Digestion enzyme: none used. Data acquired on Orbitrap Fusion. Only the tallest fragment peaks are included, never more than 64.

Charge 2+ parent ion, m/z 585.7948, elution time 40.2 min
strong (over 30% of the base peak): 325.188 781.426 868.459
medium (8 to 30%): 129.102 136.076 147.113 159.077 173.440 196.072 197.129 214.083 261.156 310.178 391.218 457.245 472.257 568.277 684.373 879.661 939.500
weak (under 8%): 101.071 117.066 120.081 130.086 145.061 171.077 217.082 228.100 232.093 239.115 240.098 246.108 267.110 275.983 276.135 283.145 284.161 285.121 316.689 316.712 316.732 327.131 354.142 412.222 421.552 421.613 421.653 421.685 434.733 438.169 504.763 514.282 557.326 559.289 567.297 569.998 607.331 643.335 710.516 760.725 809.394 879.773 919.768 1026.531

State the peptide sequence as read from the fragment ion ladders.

Precursor at m/z 585.7948 and 2+, hence neutral mass 1169.575 Da.

y ladder as read from the C-terminus, with water plus a proton (19.018) as the base:
y1 147.113: +128.095 = K
y2 310.178: +163.065 = Y
y3 457.245: +147.067 = F
y5 684.373: +227.128 = a gap that may be A + R, or L/I + N, or Q + V (this step gives no order)
y6 781.426: +97.053 = P
y7 868.459: +87.033 = S
y8 939.500: +71.041 = A
y9 1026.531: +87.031 = S
Step from the final y ion to the whole peptide (MH+): 144.05 = a gap that may be G + S (this step gives no order)

b series | from N-terminus | start H+ (1.007):
b2 145.061: +144.054 = a gap that may be G + S (this step gives no order)
b3 232.093: +87.032 = S

These steps get as far as {144.054}SASP{227.128}FYK, leaving the gaps open.

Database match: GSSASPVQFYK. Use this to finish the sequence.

The gap of 144.054 is GS, calculated 144.053.
The gap of 227.128 is VQ, calculated 227.127.
Peptide mass: 1169.572 Da (calculated).

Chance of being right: 0.99
Peak assignments: y(1) = 147.113, y(2) = 310.178, y(3) = 457.245, y(5) = 684.373, y(6) = 781.426, y(6)²⁺ = 391.218, y(7) = 868.459, y(7)²⁺ = 434.733, y(8) = 939.500, y(9) = 1026.531, b(2) = 145.061, b(3) = 232.093, y(1)-H2O = 129.102, y(1)-NH3 = 130.086, y(4)-H2O = 567.297, y(9)-H2O²⁺ = 504.763, b(3)-H2O = 214.083, b(4)-H2O = 285.121, b(7)-H2O = 568.277, a(2) = 117.066, internal-SA = 159.077, internal-PV = 197.129, internal-SSA-H2O = 228.100, internal-SSA = 246.108, internal-QF = 276.135, internal-SPV = 284.161, internal-PVQ = 325.188, internal-SPVQ = 412.222, internal-PVQF = 472.257, imm Q = 101.071, imm F = 120.081, imm Y = 136.076